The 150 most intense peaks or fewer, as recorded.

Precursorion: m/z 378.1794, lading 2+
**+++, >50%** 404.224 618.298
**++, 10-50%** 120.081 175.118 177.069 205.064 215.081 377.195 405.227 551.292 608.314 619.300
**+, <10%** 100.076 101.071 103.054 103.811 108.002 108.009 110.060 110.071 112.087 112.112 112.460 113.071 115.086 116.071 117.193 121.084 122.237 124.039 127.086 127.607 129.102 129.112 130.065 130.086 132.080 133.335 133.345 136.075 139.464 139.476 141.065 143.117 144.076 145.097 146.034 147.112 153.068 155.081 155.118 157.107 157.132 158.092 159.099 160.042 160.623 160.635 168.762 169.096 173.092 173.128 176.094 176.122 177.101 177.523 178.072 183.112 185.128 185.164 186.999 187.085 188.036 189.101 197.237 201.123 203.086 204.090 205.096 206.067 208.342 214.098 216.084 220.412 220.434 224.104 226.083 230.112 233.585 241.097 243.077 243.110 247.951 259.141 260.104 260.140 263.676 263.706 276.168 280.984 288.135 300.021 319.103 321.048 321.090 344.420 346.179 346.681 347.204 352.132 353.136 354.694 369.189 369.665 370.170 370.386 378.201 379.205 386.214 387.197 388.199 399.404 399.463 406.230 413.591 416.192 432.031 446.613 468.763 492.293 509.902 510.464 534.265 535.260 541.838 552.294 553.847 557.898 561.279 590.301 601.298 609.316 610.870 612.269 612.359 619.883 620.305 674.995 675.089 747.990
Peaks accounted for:
- R-17 immonium, 112.087
- F immonium, 120.081
- F immonium isotope, 121.084
- R immonium, 129.112
- b2-64, 141.065
- int AT-28, 145.097
- int AT-18, 155.081
- y1-18, 157.107
- y1-17, 158.092
- int AT, 173.092
- y1, 175.118
- y1 isotope, 176.122
- a2, 177.069
- int GF-28, 177.101
- a2 isotope, 178.072
- b2, 205.064
- int GF, 205.096
- b2 isotope, 206.067
- int GAT, 230.112
- y2-17, 259.141
- y2, 276.168
- b3-64, 288.135
- parent-64^2, 346.179
- parent-64^2 isotope, 346.681
- y3, 347.204
- b3, 352.132
- b3 isotope, 353.136
- parent-17^2, 369.665
- parent-17^2 isotope, 370.170
- y4-18, 386.214
- y4-17, 387.197
- y4-17 isotope, 388.199
- y4, 404.224
- y4 isotope, 405.227
- y4 2nd isotope, 406.230
- b5-64, 416.192
- y5-17, 534.265
- y5, 551.292
- y5 isotope, 552.294
- y6-18, 590.301
- y6, 608.314
- y6 isotope, 609.316
First choice: M[+15.9949]GFGATR
Match confidence: 99%
Other possibilities: n/a
Molecular formula: C31H50N10O10S | Precursor mass error: +1.4 ppm | Intensity explained: 56% | Bond coverage: 6 of 6 | Measured neutral mass: 754.344 Da

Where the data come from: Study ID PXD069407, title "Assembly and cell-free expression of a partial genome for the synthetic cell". A multicistronic plasmid carrying several genes relevant to a synthetic cell, forming a partial minimal genome, was expressed in the recombinant PURE cell-free system. Experimental condition: material: cell-free expression reaction (PURE system); time: 16 h at 37 °C; extract: tryptic digest. Digested with trypsin. Mass spectrometer: Q Exactive.